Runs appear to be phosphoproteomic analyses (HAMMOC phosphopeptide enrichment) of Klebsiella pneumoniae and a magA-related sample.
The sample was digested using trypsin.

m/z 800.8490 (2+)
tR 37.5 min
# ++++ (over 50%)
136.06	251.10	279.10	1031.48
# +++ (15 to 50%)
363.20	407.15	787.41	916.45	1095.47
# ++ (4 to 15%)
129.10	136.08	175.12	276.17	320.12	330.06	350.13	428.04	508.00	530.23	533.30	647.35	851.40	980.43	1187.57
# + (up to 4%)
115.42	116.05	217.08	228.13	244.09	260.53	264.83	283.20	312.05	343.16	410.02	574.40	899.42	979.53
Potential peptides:
1) DYAGVDEGM[Oxidation]NGLSTR (prob. 0.99)
Chemical formula: C64H101N19O27S | Theoretical neutral mass: 1599.6835 Da | Explained intensity: 71% | Backbone bonds with an ion: 11 of 14 | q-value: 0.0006 | Precursor neutral mass: 1599.683 Da | Stretches of unproven order: D1-Y2, G8-M9, G11-L12
Peak assignments: 251.10 is a2, 1031.48 is y10-CH4SO, 279.10 is b2, 787.41 is y8-CH4SO, 1095.47 is y10, 407.15 is b4, 916.45 is y9-CH4SO, 363.20 is y3, 350.13 is b3, 533.30 is y5, 980.43 is y9, 647.35 is y6, 851.40 is y8, 136.08 is imm Y, 175.12 is y1, 276.17 is y2, 343.16 is internal-AGVD, 228.13 is internal-AGV